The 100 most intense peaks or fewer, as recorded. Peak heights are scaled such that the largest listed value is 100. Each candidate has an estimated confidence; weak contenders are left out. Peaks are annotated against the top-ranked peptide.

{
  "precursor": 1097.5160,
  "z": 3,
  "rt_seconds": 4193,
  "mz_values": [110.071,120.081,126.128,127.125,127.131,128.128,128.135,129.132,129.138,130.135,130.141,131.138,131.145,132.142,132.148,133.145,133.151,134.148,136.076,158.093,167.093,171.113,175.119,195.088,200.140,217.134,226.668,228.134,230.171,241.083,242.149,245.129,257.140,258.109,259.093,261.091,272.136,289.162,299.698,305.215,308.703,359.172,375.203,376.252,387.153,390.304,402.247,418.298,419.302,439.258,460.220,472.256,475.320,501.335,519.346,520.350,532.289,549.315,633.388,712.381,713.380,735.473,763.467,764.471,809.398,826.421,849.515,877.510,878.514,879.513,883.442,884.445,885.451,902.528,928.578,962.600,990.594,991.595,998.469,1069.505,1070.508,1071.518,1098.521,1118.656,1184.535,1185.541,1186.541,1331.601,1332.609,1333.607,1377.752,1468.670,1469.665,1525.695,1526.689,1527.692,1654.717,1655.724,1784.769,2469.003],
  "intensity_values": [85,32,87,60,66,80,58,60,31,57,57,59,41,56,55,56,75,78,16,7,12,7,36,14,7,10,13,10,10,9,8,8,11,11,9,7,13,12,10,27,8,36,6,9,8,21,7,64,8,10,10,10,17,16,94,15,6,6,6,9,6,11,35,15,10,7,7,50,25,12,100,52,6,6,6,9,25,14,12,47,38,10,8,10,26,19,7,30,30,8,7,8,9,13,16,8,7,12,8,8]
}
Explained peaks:
- y1+ +R, 175.119
- y2+ +N, 289.162
- y3+ +L, 402.247
- y4+ +F, 549.315
- y5+ +Y, 712.381
- y6+ +N, 826.421
- y7+ +G, 883.442
- y8+ +D, 998.469
- y9+ +A, 1069.505
- y10+ +D, 1184.535
- y11+ +F, 1331.601
- y12+ +H, 1468.670
- y13+ +G, 1525.695
- y14+ +E, 1654.717
- b1+ +[TMTpro]-I, 418.298
- b2+ +T, 519.346
- b4+ +PF, 763.467
- b5+ +N, 877.510
- b6+ +L, 990.594
- b7+ +Q, 1118.656
- y1-NH3+, 158.093
- y2-NH3+, 272.136
- y4-NH3+, 532.289
- y6-NH3+, 809.398
- b2-H2O+, 501.335
- a1+, 390.304
- a4+, 735.473
- a5+, 849.515
- a6+, 962.600
- internal GH-CO, 167.093
- internal GH, 195.088
- internal NL-CO, 200.140
- internal PF-CO, 217.134
- internal NL, 228.134
- internal EE-H2O, 241.083
- internal LQ, 242.149
- internal PF, 245.129
- internal QE, 258.109
- internal EE, 259.093
- internal EM, 261.091
- internal PFN, 359.172
- internal FNL, 375.203
- internal QEE, 387.153
- internal TPFN, 460.220
- internal PFNL, 472.256
- imm(H), 110.071
- imm(F), 120.081
- imm(Y), 136.076
- whole tag, 305.215
- reporter ion, 126.128
- reporter ion, 127.125
- reporter ion, 127.131
- reporter ion, 128.128
- reporter ion, 128.135
- reporter ion, 129.132
- reporter ion, 129.138
- reporter ion, 130.135
- reporter ion, 130.141
- reporter ion, 131.138
- reporter ion, 131.145
- reporter ion, 132.142
- reporter ion, 132.148
- reporter ion, 133.145
- reporter ion, 133.151
- reporter ion, 134.148
- b1+ isotope, 419.302
- b2+ isotope, 520.350
- y5+ isotope, 713.380
- b4+ isotope, 764.471
- b5+ isotope, 878.514
- b5+ 2nd isotope, 879.513
- y7+ isotope, 884.445
- y7+ 2nd isotope, 885.451
- b6+ isotope, 991.595
- y9+ isotope, 1070.508
- y9+ 2nd isotope, 1071.518
- y10+ isotope, 1185.541
- y10+ 2nd isotope, 1186.541
- y11+ isotope, 1332.609
- y11+ 2nd isotope, 1333.607
- y12+ isotope, 1469.665
- y13+ isotope, 1526.689
- y13+ 2nd isotope, 1527.692
- y14+ isotope, 1655.724
Top hit: [TMTpro]-ITPFNLQEEMEEGHFDADGNYFLNR, probability 99%
PTMs: a TMTpro tag on the N-terminus; Formula: C140[13C]7H213N35[15N]2O47S; Calculated monoisotopic mass: 3289.5311 Da; Protein: CD2 antigen cytoplasmic tail-binding protein 2 (CD2BP2, O95400); Taxon: Homo sapiens; Measured neutral mass: 3289.526 Da

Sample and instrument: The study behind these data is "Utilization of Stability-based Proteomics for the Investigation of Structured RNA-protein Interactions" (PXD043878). The sample under study is from Homo sapiens. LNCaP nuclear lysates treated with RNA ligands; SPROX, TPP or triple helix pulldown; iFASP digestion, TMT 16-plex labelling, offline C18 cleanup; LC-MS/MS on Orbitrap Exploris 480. Recorded for this sample: strain: LNCaP; material: nuclear lysate. The protease used was trypsin. Peptides were fragmented with HCD and the spectra were recorded on Orbitrap Exploris 480.